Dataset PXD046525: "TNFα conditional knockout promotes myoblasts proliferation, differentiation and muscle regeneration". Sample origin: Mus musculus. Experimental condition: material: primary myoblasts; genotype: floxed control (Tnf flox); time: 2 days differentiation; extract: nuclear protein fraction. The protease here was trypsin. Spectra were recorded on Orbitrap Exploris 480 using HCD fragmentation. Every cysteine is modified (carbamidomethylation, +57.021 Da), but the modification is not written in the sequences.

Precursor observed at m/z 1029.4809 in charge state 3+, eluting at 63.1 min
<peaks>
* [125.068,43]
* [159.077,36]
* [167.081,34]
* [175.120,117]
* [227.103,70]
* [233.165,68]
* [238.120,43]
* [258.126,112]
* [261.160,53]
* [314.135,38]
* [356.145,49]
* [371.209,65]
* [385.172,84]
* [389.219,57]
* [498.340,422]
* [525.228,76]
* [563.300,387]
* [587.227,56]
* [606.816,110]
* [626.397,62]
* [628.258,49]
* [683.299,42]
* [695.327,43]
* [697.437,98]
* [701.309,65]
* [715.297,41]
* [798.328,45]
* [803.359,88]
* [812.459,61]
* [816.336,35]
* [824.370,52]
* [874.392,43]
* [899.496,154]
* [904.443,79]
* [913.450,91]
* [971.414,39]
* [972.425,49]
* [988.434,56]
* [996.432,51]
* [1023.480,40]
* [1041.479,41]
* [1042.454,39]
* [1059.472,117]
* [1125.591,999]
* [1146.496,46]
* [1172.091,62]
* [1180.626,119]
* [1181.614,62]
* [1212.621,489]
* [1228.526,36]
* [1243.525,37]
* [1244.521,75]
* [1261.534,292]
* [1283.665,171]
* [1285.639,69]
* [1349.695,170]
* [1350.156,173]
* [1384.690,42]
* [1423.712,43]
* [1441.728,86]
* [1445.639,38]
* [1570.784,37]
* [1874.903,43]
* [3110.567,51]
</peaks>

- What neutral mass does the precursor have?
  By the relation M = (m/z − 1.00728) × 3, M is 3085.421 Da.

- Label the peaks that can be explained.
  175.120 y1 | 498.340 y4 | 626.397 y5 | 697.437 y6 | 812.459 y7 | 899.496 y8 | 1125.591 y10 | 563.300 y10^2 | 1212.621 y11 | 606.816 y11^2 | 1283.665 y12 | 1384.690 y13 | 1441.728 y14 | 1570.784 y15 | 913.450 y18^2 | 258.126 b2 | 371.209 b3 | 803.359 b7 | 874.392 b8 | 988.434 b9 | 1059.472 b10 | 1146.496 b11 | 1261.534 b12 | 1445.639 b14 | 1423.712 y14-H2O | 904.443 y18-H2O^2 | 971.414 b9-NH3 | 1041.479 b10-H2O | 1042.454 b10-NH3 | 1243.525 b12-H2O | 1244.521 b12-NH3 | 1023.480 precursor-H2O^3 | 159.077 int(AS) | 227.103 int(PE) | 314.135 int(SPE) | 385.172 int(PSAE) | 628.258 int(PESDAQ)

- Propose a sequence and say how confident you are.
  1. WALSTEDANASDPSAEGTASPESDAQPLIR 0.99

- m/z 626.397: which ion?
  m/z 626.397 = y5; the last 5 residues (QPLIR), charge 1+.

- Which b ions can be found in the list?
  b2, b3, b7, b8, b9, b10, b11, b12 and b14.